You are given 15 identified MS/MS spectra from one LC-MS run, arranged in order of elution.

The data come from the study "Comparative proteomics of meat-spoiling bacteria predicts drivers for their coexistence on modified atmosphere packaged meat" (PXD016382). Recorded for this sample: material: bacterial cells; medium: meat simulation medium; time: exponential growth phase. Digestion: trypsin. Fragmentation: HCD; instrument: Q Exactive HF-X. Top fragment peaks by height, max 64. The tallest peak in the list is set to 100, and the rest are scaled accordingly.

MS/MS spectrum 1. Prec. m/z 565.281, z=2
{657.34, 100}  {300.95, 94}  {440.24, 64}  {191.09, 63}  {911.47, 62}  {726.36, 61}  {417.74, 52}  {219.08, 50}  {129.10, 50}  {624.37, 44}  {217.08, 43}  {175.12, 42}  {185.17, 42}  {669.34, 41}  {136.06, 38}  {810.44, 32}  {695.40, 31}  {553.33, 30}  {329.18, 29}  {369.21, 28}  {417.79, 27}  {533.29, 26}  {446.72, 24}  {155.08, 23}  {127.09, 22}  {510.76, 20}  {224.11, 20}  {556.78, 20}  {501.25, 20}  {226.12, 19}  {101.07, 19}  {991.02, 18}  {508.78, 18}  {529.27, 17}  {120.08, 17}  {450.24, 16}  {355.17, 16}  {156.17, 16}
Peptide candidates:
#1 M(+15.99)ATDAAIAHGR (prob. 99%)
Chemical formula: C45H76N16O16S
Theoretical neutral mass: 1128.5346 Da
Explained intensity: 35%
Neutral mass: 1128.547 Da
Annotated peaks:
440.24  y4
191.09  a2
911.47  y9
219.08  b2
624.37  y6
175.12  y1
810.44  y8
695.40  y7
553.33  y5
369.21  y3
155.08  b2-64

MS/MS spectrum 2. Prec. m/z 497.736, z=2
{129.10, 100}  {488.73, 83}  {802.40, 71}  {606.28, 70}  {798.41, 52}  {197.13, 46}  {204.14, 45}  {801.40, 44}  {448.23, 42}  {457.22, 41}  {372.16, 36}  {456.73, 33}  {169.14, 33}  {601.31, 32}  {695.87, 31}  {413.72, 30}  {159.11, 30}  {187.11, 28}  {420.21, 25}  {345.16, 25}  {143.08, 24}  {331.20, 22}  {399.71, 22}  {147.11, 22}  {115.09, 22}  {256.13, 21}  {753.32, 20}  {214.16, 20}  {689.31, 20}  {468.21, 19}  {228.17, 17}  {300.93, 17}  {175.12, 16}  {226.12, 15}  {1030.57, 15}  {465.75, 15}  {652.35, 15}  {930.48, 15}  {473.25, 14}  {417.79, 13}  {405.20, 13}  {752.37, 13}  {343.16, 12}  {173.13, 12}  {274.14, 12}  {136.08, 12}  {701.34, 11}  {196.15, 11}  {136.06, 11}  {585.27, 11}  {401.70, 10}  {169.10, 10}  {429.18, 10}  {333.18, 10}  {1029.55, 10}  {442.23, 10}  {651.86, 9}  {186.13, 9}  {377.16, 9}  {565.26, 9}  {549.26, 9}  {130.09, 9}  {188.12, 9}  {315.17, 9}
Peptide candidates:
#1 QLM(+15.99)GESEGK (prob. 99%)
Chemical formula: C39H67N11O17S
Theoretical neutral mass: 993.4437 Da
Explained intensity: 42%
Neutral mass: 993.457 Da
Annotated peaks:
129.10  y1-18
488.73  precursor-18^2
802.40  y8-64
606.28  y6
204.14  y2
372.16  b3-17
187.11  y2-17
420.21  y4
345.16  y7-64^2
147.11  y1
753.32  y7
214.16  a2
689.31  y7-64
429.18  b4-17
333.18  y3
186.13  y2-18
377.16  y7^2
549.26  y5
130.09  y1-17
315.17  y3-18

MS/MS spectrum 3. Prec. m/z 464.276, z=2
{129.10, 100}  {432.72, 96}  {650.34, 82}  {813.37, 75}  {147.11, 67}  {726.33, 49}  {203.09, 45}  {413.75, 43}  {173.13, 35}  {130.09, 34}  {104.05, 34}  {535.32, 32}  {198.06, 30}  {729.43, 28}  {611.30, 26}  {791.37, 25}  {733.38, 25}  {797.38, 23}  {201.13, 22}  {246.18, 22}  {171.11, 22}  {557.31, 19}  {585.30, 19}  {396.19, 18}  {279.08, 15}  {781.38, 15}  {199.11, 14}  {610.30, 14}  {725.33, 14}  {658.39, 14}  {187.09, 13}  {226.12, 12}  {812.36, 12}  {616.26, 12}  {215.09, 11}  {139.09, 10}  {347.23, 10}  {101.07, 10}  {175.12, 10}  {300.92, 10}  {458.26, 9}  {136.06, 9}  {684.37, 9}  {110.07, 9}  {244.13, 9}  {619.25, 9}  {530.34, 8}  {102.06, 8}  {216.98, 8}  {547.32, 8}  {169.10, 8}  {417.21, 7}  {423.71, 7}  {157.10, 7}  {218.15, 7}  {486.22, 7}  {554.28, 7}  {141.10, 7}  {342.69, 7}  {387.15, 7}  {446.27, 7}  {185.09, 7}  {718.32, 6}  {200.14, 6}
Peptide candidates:
#1 TPAQAQIAK (prob. 90%)
Chemical formula: C40H70N12O13
Theoretical neutral mass: 926.5185 Da
Explained intensity: 28%
Neutral mass: 926.537 Da
Annotated peaks:
129.10  y1-18
147.11  y1
413.75  y8^2
130.09  y1-17
729.43  y7
201.13  y2-17
171.11  a2
199.11  b2
658.39  y6
101.07  imm. Q
530.34  y5
218.15  y2
200.14  y2-18
Probably mixed in: MM(+15.99)DSTTVK (2+), giving y2 246.18, b2 279.08, y3 347.23, y5 535.32, y6 650.34, y7 797.38

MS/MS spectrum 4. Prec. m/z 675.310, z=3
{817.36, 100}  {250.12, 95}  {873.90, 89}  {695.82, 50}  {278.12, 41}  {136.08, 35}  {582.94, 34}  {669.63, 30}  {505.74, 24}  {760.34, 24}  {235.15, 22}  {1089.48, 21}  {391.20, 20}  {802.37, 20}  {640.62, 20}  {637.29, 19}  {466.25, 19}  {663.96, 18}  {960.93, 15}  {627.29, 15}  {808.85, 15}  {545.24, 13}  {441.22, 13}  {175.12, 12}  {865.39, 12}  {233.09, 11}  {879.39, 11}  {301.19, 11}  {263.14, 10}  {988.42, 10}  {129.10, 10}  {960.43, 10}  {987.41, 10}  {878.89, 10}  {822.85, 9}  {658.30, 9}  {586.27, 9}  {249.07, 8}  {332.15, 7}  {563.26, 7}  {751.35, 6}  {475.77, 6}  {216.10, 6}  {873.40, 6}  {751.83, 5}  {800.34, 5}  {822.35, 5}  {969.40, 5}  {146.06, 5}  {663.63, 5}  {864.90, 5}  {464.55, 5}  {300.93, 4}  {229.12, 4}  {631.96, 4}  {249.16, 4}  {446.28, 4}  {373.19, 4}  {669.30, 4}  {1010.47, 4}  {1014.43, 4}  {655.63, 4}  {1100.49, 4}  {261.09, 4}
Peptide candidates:
#1 NYLNEHQDESGRDYQR (prob. 99%)
Chemical formula: C83H122N28O32
Theoretical neutral mass: 2022.8780 Da
Explained intensity: 68%
Neutral mass: 2022.908 Da
Annotated peaks:
817.36  y13^2
250.12  a2
873.90  y14^2
695.82  y11^2
278.12  b2
136.08  imm. Y
582.94  y14^3
669.63  precursor-17^3
505.74  y8^2
760.34  y12^2
391.20  b3
637.29  y15^3
466.25  y3
627.29  y10^2
808.85  y13-17^2
545.24  y13^3
441.22  y7^2
175.12  y1
865.39  y14-17^2
563.26  y9^2
751.83  y12-17^2
864.90  y14-18^2
373.19  b3-18
669.30  precursor-18^3
1010.47  y8
1014.43  b8
261.09  b2-17

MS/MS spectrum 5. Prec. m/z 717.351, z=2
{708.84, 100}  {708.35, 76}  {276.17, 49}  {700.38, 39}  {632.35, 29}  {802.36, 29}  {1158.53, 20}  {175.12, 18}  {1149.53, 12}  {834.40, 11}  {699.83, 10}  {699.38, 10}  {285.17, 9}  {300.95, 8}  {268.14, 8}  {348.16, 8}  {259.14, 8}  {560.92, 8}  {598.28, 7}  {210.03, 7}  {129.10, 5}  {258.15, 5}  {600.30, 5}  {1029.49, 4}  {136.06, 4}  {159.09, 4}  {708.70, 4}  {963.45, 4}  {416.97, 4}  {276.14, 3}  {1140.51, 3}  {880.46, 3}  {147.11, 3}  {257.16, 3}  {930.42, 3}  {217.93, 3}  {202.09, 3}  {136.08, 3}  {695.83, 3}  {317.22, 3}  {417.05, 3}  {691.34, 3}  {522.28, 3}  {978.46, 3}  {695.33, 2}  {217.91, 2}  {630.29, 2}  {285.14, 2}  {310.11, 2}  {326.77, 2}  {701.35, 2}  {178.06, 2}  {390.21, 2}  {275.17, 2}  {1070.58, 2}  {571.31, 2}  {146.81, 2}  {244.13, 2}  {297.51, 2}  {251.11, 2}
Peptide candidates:
#1 QRWESDQVETR (prob. 99%)
Chemical formula: C59H92N20O22
Theoretical neutral mass: 1432.6695 Da
Explained intensity: 67%
Neutral mass: 1432.687 Da
Annotated peaks:
708.84  precursor-17^2
708.35  precursor-18^2
276.17  y2
632.35  y5
802.36  b6
1158.53  b9
175.12  y1
1149.53  y9
834.40  y7
285.17  b2
268.14  b2-17
259.14  y2-17
600.30  b4
1029.49  b8
159.09  imm. W
963.45  y8
1140.51  b9-18
930.42  b7
630.29  b10^2

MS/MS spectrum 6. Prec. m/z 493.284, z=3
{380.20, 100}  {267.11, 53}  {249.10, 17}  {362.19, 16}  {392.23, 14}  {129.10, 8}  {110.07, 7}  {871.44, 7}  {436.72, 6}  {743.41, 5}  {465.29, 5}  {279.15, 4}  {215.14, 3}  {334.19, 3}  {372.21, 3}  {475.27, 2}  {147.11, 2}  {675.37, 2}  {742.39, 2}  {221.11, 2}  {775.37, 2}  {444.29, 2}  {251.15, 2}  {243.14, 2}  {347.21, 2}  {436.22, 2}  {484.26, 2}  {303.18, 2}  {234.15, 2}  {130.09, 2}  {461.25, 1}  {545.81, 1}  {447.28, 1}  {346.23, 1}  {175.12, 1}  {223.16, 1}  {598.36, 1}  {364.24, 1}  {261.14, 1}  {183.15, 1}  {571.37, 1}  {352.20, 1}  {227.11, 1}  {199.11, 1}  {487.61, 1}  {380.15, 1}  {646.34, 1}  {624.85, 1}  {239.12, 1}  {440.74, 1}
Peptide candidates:
#1 KTGTPIHPMAPLSK (prob. 90%)
Chemical formula: C66H112N18O18S
Theoretical neutral mass: 1476.8123 Da
Explained intensity: 13%
Neutral mass: 1476.830 Da
Annotated peaks:
129.10  y1-18
110.07  imm. H
743.41  y7
372.21  y7^2
147.11  y1
675.37  y13^2
444.29  y4
234.15  y2
130.09  y1-17
545.81  y10^2
598.36  b6
487.61  precursor-17^3
624.85  y12^2
440.74  y8^2

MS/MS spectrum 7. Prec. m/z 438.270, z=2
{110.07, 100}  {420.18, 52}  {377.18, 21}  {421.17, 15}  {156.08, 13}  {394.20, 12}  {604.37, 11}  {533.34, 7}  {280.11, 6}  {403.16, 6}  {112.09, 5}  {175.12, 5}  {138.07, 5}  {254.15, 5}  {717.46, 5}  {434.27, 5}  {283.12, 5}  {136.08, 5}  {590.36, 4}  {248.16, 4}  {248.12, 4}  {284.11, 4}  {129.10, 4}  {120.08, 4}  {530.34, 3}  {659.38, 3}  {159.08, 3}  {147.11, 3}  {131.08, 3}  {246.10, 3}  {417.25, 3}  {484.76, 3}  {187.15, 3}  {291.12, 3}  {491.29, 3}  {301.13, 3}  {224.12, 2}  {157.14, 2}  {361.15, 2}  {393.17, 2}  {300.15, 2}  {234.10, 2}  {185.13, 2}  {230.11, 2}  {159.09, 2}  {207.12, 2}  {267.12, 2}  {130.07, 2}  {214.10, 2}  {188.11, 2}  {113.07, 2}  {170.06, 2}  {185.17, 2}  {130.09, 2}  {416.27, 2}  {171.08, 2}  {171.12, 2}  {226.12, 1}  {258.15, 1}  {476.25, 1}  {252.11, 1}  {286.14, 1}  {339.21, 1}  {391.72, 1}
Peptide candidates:
#1 GTLAVSVTK (prob. 90%)
Chemical formula: C38H70N10O13
Theoretical neutral mass: 874.5124 Da
Explained intensity: 13%
Neutral mass: 874.525 Da
Annotated peaks:
604.37  y6
533.34  y5
254.15  b3-18
717.46  y7
434.27  y4
248.16  y2
129.10  y1-18
159.08  b2
147.11  y1
131.08  a2
130.09  y1-17

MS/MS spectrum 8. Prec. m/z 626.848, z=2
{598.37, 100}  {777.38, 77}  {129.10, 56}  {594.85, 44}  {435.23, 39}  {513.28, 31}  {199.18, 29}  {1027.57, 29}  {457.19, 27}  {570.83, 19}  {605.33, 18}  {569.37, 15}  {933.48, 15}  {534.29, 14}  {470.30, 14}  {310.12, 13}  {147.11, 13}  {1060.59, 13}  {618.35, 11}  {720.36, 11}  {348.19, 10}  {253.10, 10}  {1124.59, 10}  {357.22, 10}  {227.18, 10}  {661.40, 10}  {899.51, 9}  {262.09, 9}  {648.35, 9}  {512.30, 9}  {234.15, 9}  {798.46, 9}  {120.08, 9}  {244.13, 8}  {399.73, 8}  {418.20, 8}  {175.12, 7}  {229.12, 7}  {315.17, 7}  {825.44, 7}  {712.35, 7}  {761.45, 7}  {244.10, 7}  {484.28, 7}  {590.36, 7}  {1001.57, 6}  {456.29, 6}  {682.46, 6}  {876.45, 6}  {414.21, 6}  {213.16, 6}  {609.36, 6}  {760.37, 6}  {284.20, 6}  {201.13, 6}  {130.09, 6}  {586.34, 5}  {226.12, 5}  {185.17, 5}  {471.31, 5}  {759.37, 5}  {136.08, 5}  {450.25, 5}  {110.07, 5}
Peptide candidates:
#1 KGELLM(+15.99)IYNR (prob. 90%)
Chemical formula: C55H93N15O16S
Theoretical neutral mass: 1251.6645 Da
Explained intensity: 12%
Neutral mass: 1251.681 Da
Annotated peaks:
594.85  precursor-64^2
1060.59  y9-64
1124.59  y9
648.35  y5-64
175.12  y1
315.17  b3
825.44  y6
712.35  y5
136.08  imm. Y
Probably mixed in: IDKIVLNM(+15.99)GVGDAVSNSK (3+), giving y1 147.11, b2 229.12, y2 234.15, y3 348.19, b3 357.22, y4 435.23, b4 470.30, y5 534.29, b5 569.37, y6 605.33, b6 682.46, y7 720.36, y8 777.38, y9 876.45, y10 933.48

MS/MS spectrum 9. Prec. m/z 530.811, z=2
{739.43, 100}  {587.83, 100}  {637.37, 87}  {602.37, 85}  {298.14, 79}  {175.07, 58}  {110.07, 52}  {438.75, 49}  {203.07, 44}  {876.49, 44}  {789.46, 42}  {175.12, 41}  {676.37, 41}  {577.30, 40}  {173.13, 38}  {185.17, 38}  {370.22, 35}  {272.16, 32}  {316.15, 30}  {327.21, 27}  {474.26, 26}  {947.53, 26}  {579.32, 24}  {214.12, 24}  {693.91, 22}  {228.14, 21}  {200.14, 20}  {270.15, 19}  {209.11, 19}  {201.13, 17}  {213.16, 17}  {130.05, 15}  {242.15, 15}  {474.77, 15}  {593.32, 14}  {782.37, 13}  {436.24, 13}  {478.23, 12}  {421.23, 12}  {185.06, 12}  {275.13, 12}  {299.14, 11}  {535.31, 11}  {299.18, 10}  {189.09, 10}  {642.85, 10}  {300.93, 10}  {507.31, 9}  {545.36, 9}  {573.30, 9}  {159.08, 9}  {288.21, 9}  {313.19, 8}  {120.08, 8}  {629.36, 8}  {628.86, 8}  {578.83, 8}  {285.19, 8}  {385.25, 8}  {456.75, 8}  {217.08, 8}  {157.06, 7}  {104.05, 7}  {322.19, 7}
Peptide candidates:
#1 TGILVVTSDR (prob. 90%)
Chemical formula: C45H81N13O16
Theoretical neutral mass: 1059.5924 Da
Explained intensity: 14%
Neutral mass: 1059.607 Da
Annotated peaks:
789.46  y7
175.12  y1
676.37  y6
577.30  y5
272.16  b3
478.23  y4
159.08  b2
385.25  b4
Probably mixed in: DSLVNLAHHGASVIR (3+), giving b2 203.07, y2 288.21, b3 316.15, y6 602.37, y7 739.43, y8 876.49, y9 947.53

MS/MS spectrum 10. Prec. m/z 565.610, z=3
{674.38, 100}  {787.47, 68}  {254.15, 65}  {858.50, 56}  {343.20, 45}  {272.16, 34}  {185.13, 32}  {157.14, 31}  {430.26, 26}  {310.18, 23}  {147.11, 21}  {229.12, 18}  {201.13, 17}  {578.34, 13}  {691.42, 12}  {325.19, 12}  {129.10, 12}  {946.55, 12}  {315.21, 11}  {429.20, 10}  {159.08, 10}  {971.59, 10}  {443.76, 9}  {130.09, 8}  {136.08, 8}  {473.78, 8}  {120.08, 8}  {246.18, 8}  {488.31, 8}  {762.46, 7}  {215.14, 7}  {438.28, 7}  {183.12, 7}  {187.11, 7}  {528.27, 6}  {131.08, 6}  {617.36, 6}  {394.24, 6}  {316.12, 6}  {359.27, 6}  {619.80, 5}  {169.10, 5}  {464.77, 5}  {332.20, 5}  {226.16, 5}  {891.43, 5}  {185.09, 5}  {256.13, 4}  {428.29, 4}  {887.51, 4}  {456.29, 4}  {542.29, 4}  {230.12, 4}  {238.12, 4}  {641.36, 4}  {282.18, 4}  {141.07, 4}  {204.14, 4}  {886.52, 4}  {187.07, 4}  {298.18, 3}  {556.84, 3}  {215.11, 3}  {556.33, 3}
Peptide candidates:
#1 LDVESLM(+15.99)SHELDYK (prob. 90%)
Chemical formula: C73H115N17O27S
Theoretical neutral mass: 1693.7869 Da
Explained intensity: 14%
Neutral mass: 1693.808 Da
Annotated peaks:
310.18  y2
147.11  y1
229.12  b2
201.13  a2
129.10  y1-18
130.09  y1-17
136.08  imm. Y
619.80  y10^2
891.43  b8
Probably mixed in: ALSPAIFVQGK (2+), giving b2 185.13, y2 204.14, b3 272.16, y3 332.20, y5 578.34, y6 691.42, y7 762.46, y9 946.55

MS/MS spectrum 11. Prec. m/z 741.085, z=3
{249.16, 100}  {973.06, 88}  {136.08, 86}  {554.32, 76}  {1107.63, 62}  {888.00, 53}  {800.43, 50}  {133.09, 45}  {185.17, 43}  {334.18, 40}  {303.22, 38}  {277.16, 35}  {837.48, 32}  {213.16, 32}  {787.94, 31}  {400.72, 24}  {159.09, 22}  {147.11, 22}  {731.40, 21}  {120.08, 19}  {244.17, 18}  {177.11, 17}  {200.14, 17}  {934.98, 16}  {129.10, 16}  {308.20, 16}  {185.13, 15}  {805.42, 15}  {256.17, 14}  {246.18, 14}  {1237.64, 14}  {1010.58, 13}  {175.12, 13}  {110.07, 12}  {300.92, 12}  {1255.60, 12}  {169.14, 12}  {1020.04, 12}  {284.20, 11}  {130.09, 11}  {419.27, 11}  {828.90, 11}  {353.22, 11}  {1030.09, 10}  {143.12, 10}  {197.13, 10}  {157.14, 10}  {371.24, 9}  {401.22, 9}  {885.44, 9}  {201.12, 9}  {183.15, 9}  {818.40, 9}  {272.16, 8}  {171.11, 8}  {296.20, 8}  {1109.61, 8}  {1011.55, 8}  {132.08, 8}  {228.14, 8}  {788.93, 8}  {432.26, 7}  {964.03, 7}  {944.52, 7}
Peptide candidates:
#1 YLGLTVITTASRPESVTWVK (prob. 90%)
Chemical formula: C102H165N25O30
Theoretical neutral mass: 2220.2154 Da
Explained intensity: 50%
Neutral mass: 2220.233 Da
Annotated peaks:
249.16  a2
973.06  y18^2
136.08  imm. Y
888.00  y16^2
185.17  VI-28 internal
334.18  b3
277.16  b2
837.48  y15^2
213.16  VI internal
787.94  y14^2
159.09  imm. W
147.11  y1
731.40  y13^2
129.10  y1-18
246.18  y2
284.20  LGL internal
130.09  y1-17
143.12  LG-28 internal
371.24  GLTV internal
201.12  TV internal
272.16  GLT internal
171.11  LG internal
432.26  y3

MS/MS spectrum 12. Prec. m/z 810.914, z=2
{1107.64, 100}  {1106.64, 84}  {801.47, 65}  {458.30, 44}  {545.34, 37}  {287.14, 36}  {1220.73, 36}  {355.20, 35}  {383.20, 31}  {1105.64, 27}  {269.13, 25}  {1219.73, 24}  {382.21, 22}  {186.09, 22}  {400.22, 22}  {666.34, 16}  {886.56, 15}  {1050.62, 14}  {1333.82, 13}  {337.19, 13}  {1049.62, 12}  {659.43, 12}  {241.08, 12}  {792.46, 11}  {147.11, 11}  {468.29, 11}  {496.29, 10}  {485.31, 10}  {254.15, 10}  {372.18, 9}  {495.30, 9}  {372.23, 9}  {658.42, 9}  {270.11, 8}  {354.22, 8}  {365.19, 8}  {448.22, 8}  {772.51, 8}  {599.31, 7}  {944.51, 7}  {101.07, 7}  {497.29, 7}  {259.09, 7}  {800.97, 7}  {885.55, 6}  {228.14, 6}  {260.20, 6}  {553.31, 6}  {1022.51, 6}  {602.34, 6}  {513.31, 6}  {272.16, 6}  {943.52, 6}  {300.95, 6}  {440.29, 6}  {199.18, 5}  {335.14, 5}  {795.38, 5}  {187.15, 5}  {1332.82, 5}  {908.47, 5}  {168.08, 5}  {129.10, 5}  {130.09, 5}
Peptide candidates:
#1 (+42.01)-SELNLNIEPM(+15.99)QFK (prob. 90%)
Chemical formula: C71H113N17O24S
Theoretical neutral mass: 1619.7865 Da
Explained intensity: 10%
Neutral mass: 1619.813 Da
Annotated peaks:
666.34  y5
241.08  b2-18
147.11  y1
372.18  b3
599.31  b5
101.07  imm. Q
259.09  b2
1022.51  y8
602.34  y5-64
795.38  y6
908.47  y7
129.10  y1-18
130.09  y1-17
Probably mixed in: QGTLIGYNLISPTIK (2+), giving b2 186.09, y2 260.20, b3 287.14, b4 400.22, y4 458.30, b5 513.31, y5 545.34, y6 658.42, y8 885.55, y10 1105.64

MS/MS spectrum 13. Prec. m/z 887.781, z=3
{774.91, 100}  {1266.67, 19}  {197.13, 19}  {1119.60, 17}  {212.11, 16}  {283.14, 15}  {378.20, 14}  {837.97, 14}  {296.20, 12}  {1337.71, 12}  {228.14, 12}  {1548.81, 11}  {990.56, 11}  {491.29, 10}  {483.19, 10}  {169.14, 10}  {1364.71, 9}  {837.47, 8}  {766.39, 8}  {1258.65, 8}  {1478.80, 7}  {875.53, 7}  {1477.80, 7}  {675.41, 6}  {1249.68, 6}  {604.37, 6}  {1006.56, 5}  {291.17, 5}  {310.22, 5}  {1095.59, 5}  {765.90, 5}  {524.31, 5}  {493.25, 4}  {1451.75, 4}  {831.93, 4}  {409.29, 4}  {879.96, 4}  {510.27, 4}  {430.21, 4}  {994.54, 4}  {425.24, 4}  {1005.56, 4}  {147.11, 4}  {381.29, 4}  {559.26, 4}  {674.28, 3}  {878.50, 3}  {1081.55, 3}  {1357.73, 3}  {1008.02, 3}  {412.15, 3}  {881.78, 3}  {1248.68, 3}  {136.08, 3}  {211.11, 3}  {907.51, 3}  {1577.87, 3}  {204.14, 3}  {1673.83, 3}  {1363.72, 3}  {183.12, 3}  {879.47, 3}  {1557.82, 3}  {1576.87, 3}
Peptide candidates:
#1 QADNAFQETVAEVYTSYQAELKR (prob. 90%)
Chemical formula: C116H177N31O41
Theoretical neutral mass: 2660.2718 Da
Explained intensity: 10%
Neutral mass: 2660.321 Da
Annotated peaks:
483.19  b5-17
1258.65  y10
1095.59  y9
994.54  y8
1081.55  y18^2
1357.73  y11
1008.02  y17^2
412.15  b4-17
136.08  imm. Y
907.51  y7
879.47  y15^2
1557.82  y13
Probably mixed in: VPVIDGSVTELTATLEK (2+), giving y1 147.11, b2 197.13, b3 296.20, b4 409.29, b5 524.31, y9 1005.56, y12 1248.68, y13 1363.72

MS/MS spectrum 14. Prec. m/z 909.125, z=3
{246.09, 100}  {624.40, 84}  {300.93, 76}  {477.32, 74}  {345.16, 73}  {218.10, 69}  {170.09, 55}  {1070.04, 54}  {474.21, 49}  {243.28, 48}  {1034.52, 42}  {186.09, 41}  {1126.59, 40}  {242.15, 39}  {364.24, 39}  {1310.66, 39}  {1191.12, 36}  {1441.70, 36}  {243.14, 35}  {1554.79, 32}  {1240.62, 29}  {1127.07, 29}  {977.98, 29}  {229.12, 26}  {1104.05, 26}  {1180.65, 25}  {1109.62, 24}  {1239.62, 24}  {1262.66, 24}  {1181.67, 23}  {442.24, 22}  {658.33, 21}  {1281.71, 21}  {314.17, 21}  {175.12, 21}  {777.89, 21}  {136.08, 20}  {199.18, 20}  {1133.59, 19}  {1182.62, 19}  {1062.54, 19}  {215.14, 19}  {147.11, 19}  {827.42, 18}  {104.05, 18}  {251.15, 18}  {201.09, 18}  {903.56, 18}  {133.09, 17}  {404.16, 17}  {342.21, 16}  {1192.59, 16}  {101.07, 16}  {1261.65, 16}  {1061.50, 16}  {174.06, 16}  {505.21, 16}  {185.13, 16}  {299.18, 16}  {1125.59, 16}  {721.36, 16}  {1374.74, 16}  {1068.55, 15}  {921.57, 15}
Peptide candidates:
#1 NMVEIALDDAVIMANGGHTENEILR (prob. 99%)
Chemical formula: C114H189N33O40S2
Theoretical neutral mass: 2724.3211 Da
Explained intensity: 50%
Neutral mass: 2724.353 Da
Annotated peaks:
246.09  b2
345.16  b3
218.10  a2
1070.04  y20^2
474.21  b4
1034.52  y19^2
186.09  AN internal
1126.59  y21^2
1310.66  y12
1191.12  y22^2
1441.70  y13
243.14  EI internal
1554.79  y14
1240.62  y23^2
977.98  y18^2
229.12  VE internal
1239.62  y11
658.33  b6
314.17  y5-17^2
175.12  y1
777.89  y14^2
215.14  EI-28 internal
827.42  y15^2
104.05  imm. M
342.21  VEI internal
185.13  IA internal
1125.59  y10
721.36  y13^2
1068.55  y9

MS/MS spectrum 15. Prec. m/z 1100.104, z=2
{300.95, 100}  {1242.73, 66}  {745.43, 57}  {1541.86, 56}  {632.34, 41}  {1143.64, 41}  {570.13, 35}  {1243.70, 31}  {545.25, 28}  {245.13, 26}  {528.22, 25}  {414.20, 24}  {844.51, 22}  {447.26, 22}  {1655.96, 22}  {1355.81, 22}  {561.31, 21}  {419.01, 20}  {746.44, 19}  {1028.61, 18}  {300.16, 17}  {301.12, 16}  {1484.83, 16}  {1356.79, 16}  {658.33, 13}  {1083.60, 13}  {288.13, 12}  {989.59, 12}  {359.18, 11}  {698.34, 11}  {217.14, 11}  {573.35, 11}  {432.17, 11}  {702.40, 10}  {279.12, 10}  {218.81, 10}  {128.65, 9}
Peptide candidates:
#1 IMNGELGEIVDALVIANQTAK (prob. 99%)
Chemical formula: C95H163N25O32S
Theoretical neutral mass: 2198.1617 Da
Explained intensity: 61%
Neutral mass: 2198.193 Da
Annotated peaks:
1242.73  y12
745.43  y7
1541.86  y15
632.34  y6
1143.64  y11
545.25  b5
245.13  b2
528.22  b5-17
414.20  NGEL internal
844.51  y8
447.26  y4
1355.81  y13
561.31  y5
1028.61  y10
300.16  GEL internal
301.12  NGE internal
1484.83  y14
658.33  b6
359.18  b3
217.14  a2